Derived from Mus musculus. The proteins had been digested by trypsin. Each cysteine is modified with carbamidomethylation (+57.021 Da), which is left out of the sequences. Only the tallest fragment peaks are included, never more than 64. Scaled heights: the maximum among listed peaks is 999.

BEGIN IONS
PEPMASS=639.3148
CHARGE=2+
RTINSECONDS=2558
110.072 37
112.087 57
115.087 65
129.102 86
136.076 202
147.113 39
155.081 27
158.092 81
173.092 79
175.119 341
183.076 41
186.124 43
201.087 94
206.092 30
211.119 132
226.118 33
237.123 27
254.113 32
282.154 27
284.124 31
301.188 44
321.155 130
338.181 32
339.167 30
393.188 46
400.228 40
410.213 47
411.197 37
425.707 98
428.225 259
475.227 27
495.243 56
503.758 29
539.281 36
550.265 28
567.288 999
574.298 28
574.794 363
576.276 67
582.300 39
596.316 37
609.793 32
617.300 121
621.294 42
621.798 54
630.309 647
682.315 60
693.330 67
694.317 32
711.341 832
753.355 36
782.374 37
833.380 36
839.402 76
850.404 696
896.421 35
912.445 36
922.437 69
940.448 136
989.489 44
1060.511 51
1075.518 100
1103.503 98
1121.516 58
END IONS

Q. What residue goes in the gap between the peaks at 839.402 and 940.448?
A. The gap is 101.046, which matches threonine (T), residue mass 101.048.

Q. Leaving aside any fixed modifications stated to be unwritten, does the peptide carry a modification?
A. Negative.

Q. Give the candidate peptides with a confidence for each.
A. EAARPADAGTYR
Assignment confidence: 99%

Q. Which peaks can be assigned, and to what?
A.
175.119 → y1
338.181 → y2
567.288 → y5
682.315 → y6
753.355 → y7
850.404 → y8
425.707 → y8++
503.758 → y9++
539.281 → y10++
574.794 → y11++
201.087 → b2
428.225 → b4
596.316 → b6
711.341 → b7
782.374 → b8
839.402 → b9
940.448 → b10
1103.503 → b11
158.092 → y1-NH3
321.155 → y2-NH3
550.265 → y5-NH3
833.380 → y8-NH3
989.489 → y9-NH3
495.243 → y9-NH3++
1060.511 → y10-NH3
183.076 → b2-H2O
254.113 → b3-H2O
410.213 → b4-H2O
411.197 → b4-NH3
693.330 → b7-H2O
694.317 → b7-NH3
922.437 → b10-H2O
173.092 → a2
400.228 → a4
1075.518 → a11
630.309 → prec-H2O++
284.124 → internal PAD
112.087 → R-NH3 immonium
136.076 → Y immonium

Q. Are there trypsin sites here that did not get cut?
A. Zero missed sites.

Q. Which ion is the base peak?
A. m/z 567.288 represents y5, namely the last 5 residues (AGTYR), charge 1+.

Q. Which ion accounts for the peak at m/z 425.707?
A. What appears at m/z 425.707 is y8++, namely the last 8 residues (PADAGTYR), charge 2+.

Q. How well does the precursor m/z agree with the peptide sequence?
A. The calculated m/z comes out at 639.3153, for an error of -0.8 ppm.